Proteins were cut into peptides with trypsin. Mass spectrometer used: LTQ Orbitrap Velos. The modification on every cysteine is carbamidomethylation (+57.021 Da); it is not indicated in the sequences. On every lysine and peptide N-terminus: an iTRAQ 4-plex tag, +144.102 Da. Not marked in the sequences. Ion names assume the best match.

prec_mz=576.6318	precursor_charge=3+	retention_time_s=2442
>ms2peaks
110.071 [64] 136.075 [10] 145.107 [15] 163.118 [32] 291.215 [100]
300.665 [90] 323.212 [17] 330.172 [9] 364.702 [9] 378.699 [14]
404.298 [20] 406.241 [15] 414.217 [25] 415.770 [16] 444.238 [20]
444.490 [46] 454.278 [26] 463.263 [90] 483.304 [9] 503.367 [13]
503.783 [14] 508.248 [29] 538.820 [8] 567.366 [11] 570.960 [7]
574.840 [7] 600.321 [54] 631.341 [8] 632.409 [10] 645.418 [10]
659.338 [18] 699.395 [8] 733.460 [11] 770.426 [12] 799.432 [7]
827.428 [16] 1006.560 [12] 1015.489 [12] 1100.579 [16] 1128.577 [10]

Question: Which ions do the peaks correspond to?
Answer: y1 +K = 291.215; y2 +D = 406.241; y3 +G = 463.263; y4 +H = 600.321; y4(2+) = 300.665; y6 +GI = 770.426; b4 = 659.338; b4(2+) = 330.172; b5(2+) +P = 378.699; b6 +A = 827.428; b6(2+) = 414.217; b8 +MG = 1015.489; b8(2+) = 508.248; b9 +I = 1128.577; a4 = 631.341; a6 = 799.432; a9 = 1100.579; prec-NH3(3+) = 570.960; immonium H = 110.071; whole tag = 145.107

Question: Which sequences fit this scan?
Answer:
- RDGWPAMGIHGDK: 0.99

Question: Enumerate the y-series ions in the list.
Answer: y1, y2, y3, y4 and y6.

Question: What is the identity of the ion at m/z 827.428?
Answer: Assignment for m/z 827.428: b6, i.e. the first 6 residues (RDGWPA), charge 1+.

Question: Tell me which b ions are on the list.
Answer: b4, b5, b6, b8 and b9.